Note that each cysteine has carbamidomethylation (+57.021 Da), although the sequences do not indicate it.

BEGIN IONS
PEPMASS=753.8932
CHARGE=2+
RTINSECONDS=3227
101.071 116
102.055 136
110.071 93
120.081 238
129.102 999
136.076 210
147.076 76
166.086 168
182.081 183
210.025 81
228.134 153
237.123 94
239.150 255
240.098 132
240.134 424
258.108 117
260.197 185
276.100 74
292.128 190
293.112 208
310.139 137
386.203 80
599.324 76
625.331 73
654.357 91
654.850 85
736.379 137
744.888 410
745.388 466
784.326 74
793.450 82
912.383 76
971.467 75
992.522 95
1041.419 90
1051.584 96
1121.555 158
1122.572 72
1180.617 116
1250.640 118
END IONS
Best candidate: ASVKEQEAQFEKL 90%
Modified residues: none | Elemental formula: C66H107N17O23 | Calculated monoisotopic mass: 1505.7726 Da | Mass error: -0.5 ppm | Matched intensity: 36% | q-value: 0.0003 | From protein: Catenin delta-1 (CTNND1, O60716) | Position in protein: 14-26 | Measured neutral mass: 1505.772 Da | Order not fixed by the main ion series: A1-V3, Q6-Q9, F10-E11, K12-L13
Assignments: 745.388 -> parent-NH3 2+; 240.134 -> b3-H2O; 744.888 -> parent-H2O 2+; 120.081 -> imm. F; 260.197 -> y2; 1121.555 -> y9; 102.055 -> imm. E; 101.071 -> imm. Q; 992.522 -> y8; 386.203 -> int. KEQ; 971.467 -> b9; 625.331 -> y10 2+

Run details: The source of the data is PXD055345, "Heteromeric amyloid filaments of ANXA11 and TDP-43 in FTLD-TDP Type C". Sample from Homo sapiens. The sample: material: prefrontal cortex, sarkosyl-insoluble filament extract; clinical group: FTLD-TDP type C; extract: sarkosyl-insoluble, chymotrypsin digest; fraction: 1. Proteins were cut into peptides with chymotrypsin. Fragmentation by HCD; spectra measured on Q Exactive Plus.